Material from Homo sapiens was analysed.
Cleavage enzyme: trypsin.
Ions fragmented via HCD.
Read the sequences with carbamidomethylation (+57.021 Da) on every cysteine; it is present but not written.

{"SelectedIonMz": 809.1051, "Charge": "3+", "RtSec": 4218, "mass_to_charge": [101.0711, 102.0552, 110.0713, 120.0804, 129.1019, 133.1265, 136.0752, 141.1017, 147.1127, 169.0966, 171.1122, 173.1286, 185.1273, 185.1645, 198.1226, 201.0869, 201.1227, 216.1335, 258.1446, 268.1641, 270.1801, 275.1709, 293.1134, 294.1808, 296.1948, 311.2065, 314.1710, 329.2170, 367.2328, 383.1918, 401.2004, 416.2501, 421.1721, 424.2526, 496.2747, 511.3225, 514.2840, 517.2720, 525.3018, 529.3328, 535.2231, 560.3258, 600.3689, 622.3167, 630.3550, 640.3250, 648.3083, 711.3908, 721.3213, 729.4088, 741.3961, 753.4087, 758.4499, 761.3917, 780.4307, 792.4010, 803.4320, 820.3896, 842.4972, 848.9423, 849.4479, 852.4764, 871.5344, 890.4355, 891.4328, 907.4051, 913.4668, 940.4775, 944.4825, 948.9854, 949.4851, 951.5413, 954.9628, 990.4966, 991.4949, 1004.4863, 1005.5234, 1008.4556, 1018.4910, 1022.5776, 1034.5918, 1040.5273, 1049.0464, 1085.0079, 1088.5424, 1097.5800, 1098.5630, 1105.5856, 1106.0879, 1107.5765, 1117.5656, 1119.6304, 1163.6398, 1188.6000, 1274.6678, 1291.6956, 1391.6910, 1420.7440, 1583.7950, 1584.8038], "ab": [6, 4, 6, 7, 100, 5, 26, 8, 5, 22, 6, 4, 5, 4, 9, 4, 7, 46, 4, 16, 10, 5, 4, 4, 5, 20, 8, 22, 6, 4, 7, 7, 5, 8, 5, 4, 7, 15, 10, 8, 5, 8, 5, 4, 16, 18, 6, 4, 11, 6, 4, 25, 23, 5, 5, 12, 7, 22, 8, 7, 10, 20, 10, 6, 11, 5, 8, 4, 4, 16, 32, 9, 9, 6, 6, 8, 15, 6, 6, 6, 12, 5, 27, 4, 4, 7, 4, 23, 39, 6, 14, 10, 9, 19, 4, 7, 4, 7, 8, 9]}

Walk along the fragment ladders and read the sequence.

The precursor ion at m/z 809.1051 carries charge 3+, so its neutral mass is 2424.293 Da.

y series (read from the C-terminus; start 19.018, water plus a proton):
y1 147.1127: +128.0949 = K
y2 275.1709: +128.0582 = Q
y4 517.2720: +242.1011 = a gap that could be N + Q
y5 630.3550: +113.0830 = L/I
y6 758.4499: +128.0949 = K
y7 871.5344: +113.0845 = L/I
y8 1034.5918: +163.0574 = Y
y9 1163.6398: +129.0480 = E
y10 1291.6956: +128.0558 = Q
y11 1420.7440: +129.0484 = E
y12 1583.7950: +163.0510 = Y
Taking the last y ion from MH+ leaves 841.51 = a gap that this step does not resolve

b series, N-terminal end first, starting from the mass of a proton (1.007):
b2 216.1335: +215.1262 = a gap that could be K + S
b3 329.2170: +113.0835 = L/I
b4 416.2501: +87.0331 = S
b5 529.3328: +113.0827 = L/I
b6 600.3689: +71.0361 = A
b7 729.4088: +129.0399 = E
b8 842.4972: +113.0884 = L/I
b 1391.6910: +549.1938 = a gap that this step does not resolve

Together the steps give {215.1262}LSLAELYEQEYLKL{242.1011}QK, with each open stretch written as its mass. Read L as L or I.

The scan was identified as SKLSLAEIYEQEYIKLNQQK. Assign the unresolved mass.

The gap of 215.1262 is SK, calculated 215.127.
The gap of 242.1011 is NQ, calculated 242.102.
Whole peptide: calculated 2424.290 Da, measured 2424.293.

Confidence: confident
Ions assigned: 129.1019 -> y1-H2O+, 216.1335 -> b2+, 1106.0879 -> y18++ M+1, 949.4851 -> y15++ M+1, 1049.0464 -> y17++, 136.0752 -> imm. Y, 1105.5856 -> y18++, 758.4499 -> y6+, 329.2170 -> b3+, 311.2065 -> b3-H2O+, 948.9854 -> y15++, 630.3550 -> y5+, 1005.5234 -> y16++, 517.2720 -> y4+, 1117.5656 -> b10-NH3+, 1034.5918 -> y8+, 792.4010 -> y12++, 871.5344 -> y7+, 849.4479 -> y13++ M+1, 1584.8038 -> y12+ M+1, 1163.6398 -> y9+, 198.1226 -> b2-H2O+, 913.4668 -> y14++, 1583.7950 -> y12+, 314.1710 -> LAE internal, 529.3328 -> b5+, 842.4972 -> b8+, 803.4320 -> parent-NH3+++, 1291.6956 -> y10+, 848.9423 -> y13++, 416.2501 -> b4+, 1420.7440 -> y11+, 201.1227 -> LS internal, 401.2004 -> SLAE internal, 101.0711 -> imm. Q, 729.4088 -> b7+, 421.1721 -> YEQ internal, 1040.5273 -> y17-NH3++, 147.1127 -> y1+, 275.1709 -> y2+, 185.1273 -> LA internal, 600.3689 -> b6+, 173.1286 -> LS-CO internal, 511.3225 -> b5-H2O+, 102.0552 -> imm. E, 1391.6910 -> b12+, 940.4775 -> y15-NH3++, 201.0869 -> AE internal, 293.1134 -> YE internal, 258.1446 -> y2-NH3+, 1274.6678 -> y10-NH3+